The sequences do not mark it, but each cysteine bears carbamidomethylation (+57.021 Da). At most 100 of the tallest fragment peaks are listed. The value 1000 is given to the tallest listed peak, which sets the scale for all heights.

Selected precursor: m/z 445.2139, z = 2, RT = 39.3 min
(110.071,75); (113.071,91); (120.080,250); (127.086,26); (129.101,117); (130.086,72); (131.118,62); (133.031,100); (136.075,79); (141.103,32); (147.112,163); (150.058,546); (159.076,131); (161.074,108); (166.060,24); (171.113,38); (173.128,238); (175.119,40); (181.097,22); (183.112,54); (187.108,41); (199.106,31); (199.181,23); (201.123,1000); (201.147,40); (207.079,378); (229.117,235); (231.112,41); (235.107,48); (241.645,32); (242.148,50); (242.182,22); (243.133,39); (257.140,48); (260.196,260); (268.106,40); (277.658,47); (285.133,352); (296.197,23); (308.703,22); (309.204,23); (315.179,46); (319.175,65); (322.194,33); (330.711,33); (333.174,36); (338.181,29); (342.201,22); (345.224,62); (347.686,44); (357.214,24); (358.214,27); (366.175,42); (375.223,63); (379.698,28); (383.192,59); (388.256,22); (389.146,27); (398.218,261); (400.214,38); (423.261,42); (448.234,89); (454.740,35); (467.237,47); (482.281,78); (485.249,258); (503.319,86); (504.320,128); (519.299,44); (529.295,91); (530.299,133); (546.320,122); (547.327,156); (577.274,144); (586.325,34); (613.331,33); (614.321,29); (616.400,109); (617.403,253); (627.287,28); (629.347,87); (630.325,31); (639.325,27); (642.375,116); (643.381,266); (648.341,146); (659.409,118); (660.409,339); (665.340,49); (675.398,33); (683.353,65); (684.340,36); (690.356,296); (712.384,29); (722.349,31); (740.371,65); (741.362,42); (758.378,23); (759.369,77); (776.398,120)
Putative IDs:
1. FHISPTGM | 95%
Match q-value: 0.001; Species: Homo sapiens; Cleavage: one end was not made by the enzyme
Assigned peaks: 110.071 [imm. H], 120.080 [imm. F], 150.058 [y1], 207.079 [y2], 257.140 [a2], 285.133 [b2], 333.174 [b6-H2O²⁺], 338.181 [int(HIS)], 398.218 [b3], 467.237 [b4-H2O], 485.249 [b4], 665.340 [b6-H2O], 683.353 [b6], 740.371 [b7]

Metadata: Taxon: Homo sapiens. Experimental condition: material: colon biopsy tissue; clinical group: severe ulcerative colitis; treatment: none (no infliximab history). Digestion enzyme: trypsin. How were the spectra acquired? On Orbitrap Exploris 480, using HCD.